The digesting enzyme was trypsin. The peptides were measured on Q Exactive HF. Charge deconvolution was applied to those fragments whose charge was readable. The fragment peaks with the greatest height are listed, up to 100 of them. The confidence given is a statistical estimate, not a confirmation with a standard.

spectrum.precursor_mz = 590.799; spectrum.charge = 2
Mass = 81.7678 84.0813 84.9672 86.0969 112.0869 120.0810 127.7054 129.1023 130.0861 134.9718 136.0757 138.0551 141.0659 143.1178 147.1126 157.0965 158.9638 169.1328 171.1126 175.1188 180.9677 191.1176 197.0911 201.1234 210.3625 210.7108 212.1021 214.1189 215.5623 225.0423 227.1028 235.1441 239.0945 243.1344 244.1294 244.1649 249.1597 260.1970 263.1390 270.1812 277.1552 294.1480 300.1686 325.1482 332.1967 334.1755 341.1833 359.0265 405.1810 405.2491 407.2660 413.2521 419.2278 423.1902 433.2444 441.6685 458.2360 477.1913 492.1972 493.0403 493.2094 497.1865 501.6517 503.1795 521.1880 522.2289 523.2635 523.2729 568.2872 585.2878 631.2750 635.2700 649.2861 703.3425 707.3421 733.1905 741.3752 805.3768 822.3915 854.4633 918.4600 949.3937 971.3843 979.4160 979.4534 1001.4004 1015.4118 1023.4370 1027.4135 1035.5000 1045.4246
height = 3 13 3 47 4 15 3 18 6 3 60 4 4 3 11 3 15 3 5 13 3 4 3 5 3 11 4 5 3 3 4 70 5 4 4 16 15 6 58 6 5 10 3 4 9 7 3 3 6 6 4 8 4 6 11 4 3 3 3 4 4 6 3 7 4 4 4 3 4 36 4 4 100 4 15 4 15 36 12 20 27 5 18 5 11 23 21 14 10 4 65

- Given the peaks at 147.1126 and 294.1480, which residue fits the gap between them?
  Observed difference: 147.0354. Matching residue: methionine (M) with oxidation. Residue mass: 147.0354.

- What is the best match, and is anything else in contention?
  VYIGVPEEM[+15.9949]K
ID confidence: 0.99

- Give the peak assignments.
  84.0813 imm K-17, 86.0969 imm L/I, 129.1023 y1-18, 130.0861 y1-17, 136.0757 imm Y, 143.1178 internal IG-28, 147.1126 y1, 157.0965 internal GV, 171.1126 internal IG, 227.1028 internal PE, 235.1441 a2, 249.1597 internal YI-28, 263.1390 b2, 270.1812 internal IGV, 277.1552 internal YI, 294.1480 y2, 325.1482 y5^2, 334.1755 internal YIG, 405.1810 y3-18, 405.2491 a4, 423.1902 y3, 433.2444 b4, 503.1795 internal PEEM[+15.9949], 585.2878 y5-64, 631.2750 y5-18, 649.2861 y5, 741.3752 y7-64, 805.3768 y7, 854.4633 y8-64, 918.4600 y8

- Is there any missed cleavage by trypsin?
  None present.